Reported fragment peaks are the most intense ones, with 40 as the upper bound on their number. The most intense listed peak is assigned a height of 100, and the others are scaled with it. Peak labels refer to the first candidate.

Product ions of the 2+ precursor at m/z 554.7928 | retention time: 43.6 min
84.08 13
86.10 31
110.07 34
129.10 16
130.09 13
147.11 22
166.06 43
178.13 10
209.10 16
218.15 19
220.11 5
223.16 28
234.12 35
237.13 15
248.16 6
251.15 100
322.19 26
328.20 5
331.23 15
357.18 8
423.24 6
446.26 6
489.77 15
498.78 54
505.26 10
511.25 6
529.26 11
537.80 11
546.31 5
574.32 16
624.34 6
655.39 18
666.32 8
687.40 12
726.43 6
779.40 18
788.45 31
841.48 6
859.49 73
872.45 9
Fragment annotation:
84.08,K-NH3 immonium
86.10,L/I immonium
110.07,H immonium
129.10,y_1-H2O
130.09,y_1-NH3
147.11,y_1
237.13,b_2
248.16,y_2
505.26,y_8++
872.45,y_7
Assignment: VHYNSFITK
ID confidence: 99%
Other candidates: none close
Mods: none
Elemental formula: C52H77N13O14
Calculated mass: 1107.5713 Da
Explained intensity: 21%
Cleavages seen: 4 of 8
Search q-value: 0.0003
Probably mixed in: LHATLGADIAK (2+, m/z 555.32): y_2 218.15, b_2 251.15, b_3 322.19, y_3 331.23, b_4 423.24, y_4 446.26, y_6 574.32, y_7 687.40, b_8 779.40, y_8 788.45, y_9 859.49

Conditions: The sample was sourced from Segatella baroniae B14. Conditions of this sample: strain: B14; material: cells; medium: M2-B. Digestion enzyme: trypsin. Instrument used: Q Exactive HF. Fragmentation used: HCD.